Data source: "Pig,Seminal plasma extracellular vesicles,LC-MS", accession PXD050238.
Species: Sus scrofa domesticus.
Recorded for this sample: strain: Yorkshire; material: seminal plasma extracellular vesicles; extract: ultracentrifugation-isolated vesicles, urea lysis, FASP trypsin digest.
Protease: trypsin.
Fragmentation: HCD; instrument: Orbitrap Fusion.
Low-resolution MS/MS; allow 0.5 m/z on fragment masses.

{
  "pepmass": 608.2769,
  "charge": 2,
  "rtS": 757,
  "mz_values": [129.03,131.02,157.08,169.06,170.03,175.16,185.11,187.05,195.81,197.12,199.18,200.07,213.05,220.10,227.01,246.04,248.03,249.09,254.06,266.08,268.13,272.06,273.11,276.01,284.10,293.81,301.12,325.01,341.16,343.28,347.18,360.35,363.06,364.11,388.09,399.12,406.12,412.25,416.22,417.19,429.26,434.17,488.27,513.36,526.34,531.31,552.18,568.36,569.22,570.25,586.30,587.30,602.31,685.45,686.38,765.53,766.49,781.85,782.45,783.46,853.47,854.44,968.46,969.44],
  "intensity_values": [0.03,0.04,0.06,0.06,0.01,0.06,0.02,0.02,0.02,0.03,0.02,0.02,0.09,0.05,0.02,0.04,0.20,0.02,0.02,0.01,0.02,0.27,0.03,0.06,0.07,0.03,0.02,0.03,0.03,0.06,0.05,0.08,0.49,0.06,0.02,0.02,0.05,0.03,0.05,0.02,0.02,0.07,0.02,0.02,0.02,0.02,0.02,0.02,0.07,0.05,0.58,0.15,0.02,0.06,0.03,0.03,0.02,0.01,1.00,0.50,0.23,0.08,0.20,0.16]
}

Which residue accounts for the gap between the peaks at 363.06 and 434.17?
The residue matching the gap of 71.11 is alanine (A), residue mass 71.04.

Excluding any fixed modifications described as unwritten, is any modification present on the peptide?
Yes, the following: carbamidomethylation on C2.

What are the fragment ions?
175.16 = y(1), 246.04 = y(2), 360.35 = y(3), 586.30 = y(5), 293.81 = y(5) 2+, 685.45 = y(6), 782.45 = y(7), 853.47 = y(8), 968.46 = y(9), 248.03 = b(2), 363.06 = b(3), 434.17 = b(4), 157.08 = y(1)-H2O, 569.22 = y(5)-NH3, 416.22 = b(4)-H2O, 220.10 = a(2), 406.12 = a(4), 364.11 = b(3) iso1, 417.19 = b(4)-H2O iso1, 587.30 = y(5) iso1, 783.46 = y(7) iso1, 854.44 = y(8) iso1, 969.44 = y(9) iso1

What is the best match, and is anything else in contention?
SC[Carbamidomethyl]DAPVPENAR
Posterior probability: 0.99

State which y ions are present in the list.
y1, y2, y3, y5, y6, y7, y8 and y9.